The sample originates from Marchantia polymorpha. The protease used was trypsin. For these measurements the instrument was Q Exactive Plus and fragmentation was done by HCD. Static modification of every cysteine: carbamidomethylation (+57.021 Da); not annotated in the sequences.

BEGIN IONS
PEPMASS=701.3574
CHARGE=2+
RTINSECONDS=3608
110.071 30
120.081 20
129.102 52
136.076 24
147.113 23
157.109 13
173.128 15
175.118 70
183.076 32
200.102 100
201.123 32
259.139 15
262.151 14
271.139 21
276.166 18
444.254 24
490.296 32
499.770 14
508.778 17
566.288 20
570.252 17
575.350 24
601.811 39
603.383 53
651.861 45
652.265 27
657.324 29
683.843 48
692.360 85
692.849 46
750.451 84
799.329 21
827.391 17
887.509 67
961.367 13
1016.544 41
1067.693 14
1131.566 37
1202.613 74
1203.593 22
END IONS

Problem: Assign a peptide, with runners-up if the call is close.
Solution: AQADEHFLTLTR (0.99)

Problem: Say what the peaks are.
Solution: 200.102: b2 | 692.360: parent-H2O++ | 750.451: y6 | 1202.613: y10 | 175.118: y1 | 887.509: y7 | 603.383: y5 | 692.849: parent-NH3++ | 1016.544: y8 | 601.811: y10++ | 1131.566: y9 | 183.076: b2-NH3 | 490.296: y4 | 110.071: Imm-H | 657.324: y11-NH3++ | 652.265: b6 | 444.254: y7++ | 799.329: b7 | 271.139: b3 | 120.081: Imm-F | 566.288: y9++ | 276.166: y2 | 508.778: y8++ | 259.139: y2-NH3 | 499.770: y8-H2O++ | 157.109: y1-H2O

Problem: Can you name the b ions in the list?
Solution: b2, b3, b6 and b7.

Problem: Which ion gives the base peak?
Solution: You are looking at b2 at m/z 200.102, which corresponds to the first 2 residues (AQ), charge 1+.

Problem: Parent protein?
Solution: RPW8 domain-containing protein (Mp_3g09190, A0AAF6AYY8), residues 200 to 211.

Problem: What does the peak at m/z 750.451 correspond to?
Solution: The peak at m/z 750.451 comes from y6, that is, the last 6 residues (FLTLTR), charge 1+.